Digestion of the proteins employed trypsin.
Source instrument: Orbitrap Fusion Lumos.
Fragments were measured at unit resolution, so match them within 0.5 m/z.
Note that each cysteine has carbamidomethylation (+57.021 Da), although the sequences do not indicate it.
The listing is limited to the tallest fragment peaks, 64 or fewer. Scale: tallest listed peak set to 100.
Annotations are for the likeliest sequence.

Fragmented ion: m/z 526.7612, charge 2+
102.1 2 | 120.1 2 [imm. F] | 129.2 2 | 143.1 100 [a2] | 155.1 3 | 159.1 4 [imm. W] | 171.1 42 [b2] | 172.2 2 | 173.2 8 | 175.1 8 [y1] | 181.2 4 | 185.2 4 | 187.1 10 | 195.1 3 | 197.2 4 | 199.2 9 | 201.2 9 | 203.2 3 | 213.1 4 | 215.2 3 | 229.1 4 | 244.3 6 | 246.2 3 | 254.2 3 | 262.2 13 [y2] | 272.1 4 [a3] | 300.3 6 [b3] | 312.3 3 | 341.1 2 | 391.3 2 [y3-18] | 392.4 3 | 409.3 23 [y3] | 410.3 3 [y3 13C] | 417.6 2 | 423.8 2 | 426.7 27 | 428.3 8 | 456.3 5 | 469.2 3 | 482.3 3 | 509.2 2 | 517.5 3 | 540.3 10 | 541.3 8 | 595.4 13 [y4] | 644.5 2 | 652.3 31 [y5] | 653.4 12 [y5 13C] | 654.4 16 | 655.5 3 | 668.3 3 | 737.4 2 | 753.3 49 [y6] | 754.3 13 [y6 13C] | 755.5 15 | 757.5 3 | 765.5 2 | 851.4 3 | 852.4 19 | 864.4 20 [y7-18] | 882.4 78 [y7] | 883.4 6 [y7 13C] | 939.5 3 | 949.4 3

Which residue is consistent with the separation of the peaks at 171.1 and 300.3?
Taking the difference yields 129.2, in agreement with glutamate (E), residue mass 129.0.

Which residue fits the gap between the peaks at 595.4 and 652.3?
Gap 56.9: glycine (G), residue mass 57.0.

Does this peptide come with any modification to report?
No, none to report.

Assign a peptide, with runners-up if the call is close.
AVETGWFSR (prob. 0.99)

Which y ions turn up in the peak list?
y1, y2, y3, y4, y5, y6 and y7.

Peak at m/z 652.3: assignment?
The ion y5 accounts for m/z 652.3: the last 5 residues (GWFSR), charge 1+.

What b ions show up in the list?
b2 and b3.